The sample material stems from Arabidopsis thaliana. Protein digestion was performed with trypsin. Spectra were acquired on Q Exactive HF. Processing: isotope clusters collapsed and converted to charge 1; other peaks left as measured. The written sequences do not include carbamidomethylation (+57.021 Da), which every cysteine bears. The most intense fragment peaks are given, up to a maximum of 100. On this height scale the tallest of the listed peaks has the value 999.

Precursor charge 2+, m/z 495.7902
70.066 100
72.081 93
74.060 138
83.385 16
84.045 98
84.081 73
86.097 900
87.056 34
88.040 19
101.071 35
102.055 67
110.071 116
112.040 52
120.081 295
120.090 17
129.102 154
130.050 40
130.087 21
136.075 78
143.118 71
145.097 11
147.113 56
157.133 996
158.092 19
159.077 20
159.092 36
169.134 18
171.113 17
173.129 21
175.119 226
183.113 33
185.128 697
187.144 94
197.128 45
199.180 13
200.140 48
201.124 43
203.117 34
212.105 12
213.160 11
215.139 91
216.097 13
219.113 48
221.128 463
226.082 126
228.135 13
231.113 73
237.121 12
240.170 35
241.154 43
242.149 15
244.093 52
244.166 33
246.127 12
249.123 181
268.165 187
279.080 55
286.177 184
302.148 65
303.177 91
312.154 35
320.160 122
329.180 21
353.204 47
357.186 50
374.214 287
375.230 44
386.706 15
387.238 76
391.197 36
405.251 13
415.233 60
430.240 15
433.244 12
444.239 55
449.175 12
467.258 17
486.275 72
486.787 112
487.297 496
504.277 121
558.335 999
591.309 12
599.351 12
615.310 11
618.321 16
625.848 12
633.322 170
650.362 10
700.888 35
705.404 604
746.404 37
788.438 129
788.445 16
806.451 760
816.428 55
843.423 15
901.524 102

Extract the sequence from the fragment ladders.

The precursor, m/z 495.7902 with charge state 2+, has neutral mass 989.566 Da.

For the y series, read from the C-terminus and start from water plus a proton (19.018):
y1 175.119: +156.101 = R
y2 303.177: +128.058 = Q
y3 374.214: +71.037 = A
y4 487.297: +113.083 = L/I
y5 558.335: +71.038 = A
y6 705.404: +147.069 = F
y7 806.451: +101.047 = T
The whole peptide (MH+) lies 184.12 above the last y ion, matching tentatively A + L/I, order unknown

b fragments, read from the N-terminus, starting with one proton (1.007):
b2 185.128: +184.121 = tentatively A + L/I, order unknown
b3 286.177: +101.049 = T
b4 433.244: +147.067 = F
b5 504.277: +71.033 = A

These singly charged ions give only part of the sequence: {184.121}TFALAQR. Leu and Ile weigh the same, so both are written L.

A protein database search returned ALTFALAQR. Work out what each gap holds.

184.121: AL, 184.121 by calculation
Total: 989.566 Da calculated, 989.566 Da from the precursor.

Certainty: 99%
Labelled peaks: 74.06 = Imm-T, 84.05 = Imm-Q-NH3, 86.10 = Imm-L/I, 101.07 = Imm-Q, 120.08 = Imm-F, 157.13 = a(2)+, 158.09 = y(1)-NH3+, 175.12 = y(1)+, 185.13 = b(2)+, 187.14 = int(LT-CO), 197.13 = int(LT-H2O), 215.14 = int(LT), 219.11 = int(FA), 221.13 = int(TF-CO), 231.11 = int(TF-H2O), 249.12 = int(TF), 268.17 = b(3)-H2O+, 286.18 = b(3)+, 302.15 = int(TFA-H2O), 303.18 = y(2)+, 320.16 = int(TFA), 353.20 = y(6)++, 357.19 = y(3)-NH3+, 374.21 = y(3)+, 405.25 = a(4)+, 415.23 = b(4)-H2O+, 433.24 = b(4)+, 486.28 = b(5)-H2O+, 486.79 = precursor-H2O++, 487.30 = y(4)+, 504.28 = b(5)+, 558.34 = y(5)+, 599.35 = b(6)-H2O+, 705.40 = y(6)+, 788.44 = y(7)-H2O+, 806.45 = y(7)+, 901.52 = y(8)-H2O+